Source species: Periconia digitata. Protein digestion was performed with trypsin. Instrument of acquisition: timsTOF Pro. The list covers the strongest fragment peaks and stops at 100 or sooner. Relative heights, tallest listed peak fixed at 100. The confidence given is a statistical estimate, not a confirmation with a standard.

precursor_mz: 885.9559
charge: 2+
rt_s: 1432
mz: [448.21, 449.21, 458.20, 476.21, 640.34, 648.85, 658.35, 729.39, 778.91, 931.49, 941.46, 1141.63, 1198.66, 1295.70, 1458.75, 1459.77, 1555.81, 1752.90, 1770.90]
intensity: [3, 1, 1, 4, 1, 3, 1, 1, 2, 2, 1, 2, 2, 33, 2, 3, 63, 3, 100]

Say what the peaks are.
658.35 y6, 729.39 y7, 931.49 y9, 1141.63 y11, 1198.66 y12, 1295.70 y13, 1458.75 y14, 1555.81 y15, 476.21 b4, 941.46 b9, 458.20 b4-H2O, 448.21 a4, 1770.90 precursor

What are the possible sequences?
SQPYPGPITTAAVNAQR, 0.99

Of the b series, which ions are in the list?
b4 and b9.

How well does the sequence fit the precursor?
The mass error is -5.0 ppm, as the calculated m/z is 885.9603.

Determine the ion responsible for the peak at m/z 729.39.
m/z: 729.39 | Ion: y7 | Description: the last 7 residues (AAVNAQR), charge 1+

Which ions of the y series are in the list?
y6, y7, y9, y11, y12, y13, y14 and y15.